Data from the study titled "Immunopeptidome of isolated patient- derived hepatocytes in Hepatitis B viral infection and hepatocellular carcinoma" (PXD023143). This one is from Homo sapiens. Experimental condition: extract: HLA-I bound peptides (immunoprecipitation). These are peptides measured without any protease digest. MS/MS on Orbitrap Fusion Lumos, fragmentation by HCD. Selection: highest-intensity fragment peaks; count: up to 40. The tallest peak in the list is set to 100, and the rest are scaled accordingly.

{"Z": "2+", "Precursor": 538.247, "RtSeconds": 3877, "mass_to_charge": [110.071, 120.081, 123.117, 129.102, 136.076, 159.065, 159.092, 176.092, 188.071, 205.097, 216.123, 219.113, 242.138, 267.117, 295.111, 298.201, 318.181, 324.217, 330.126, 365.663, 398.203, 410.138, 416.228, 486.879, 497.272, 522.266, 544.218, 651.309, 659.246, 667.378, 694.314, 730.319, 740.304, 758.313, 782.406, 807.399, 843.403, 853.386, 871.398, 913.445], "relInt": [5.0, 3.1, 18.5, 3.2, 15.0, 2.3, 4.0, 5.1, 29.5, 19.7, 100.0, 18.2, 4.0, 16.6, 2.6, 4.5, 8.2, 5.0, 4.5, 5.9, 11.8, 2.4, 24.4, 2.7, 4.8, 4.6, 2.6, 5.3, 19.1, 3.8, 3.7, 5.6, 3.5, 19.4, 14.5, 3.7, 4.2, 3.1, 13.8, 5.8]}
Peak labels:
imm H: 110.071
imm W: 159.092
y1: 205.097
y2: 318.181
b6(2+): 330.126
b5: 544.218
b6: 659.246
b7-CH4SO: 694.314
a7: 730.319
b7-H2O: 740.304
b7: 758.313
b8-CH4SO: 807.399
a8: 843.403
b8-H2O: 853.386
b8: 871.398
Top hit: HTTGM[Oxidation]DVLW - high, 99%
Modifications: oxidation on M5
Elemental formula: C47H70N12O15S
Neutral mass: 1074.479 Da
Stretches of unproven order: H1-M5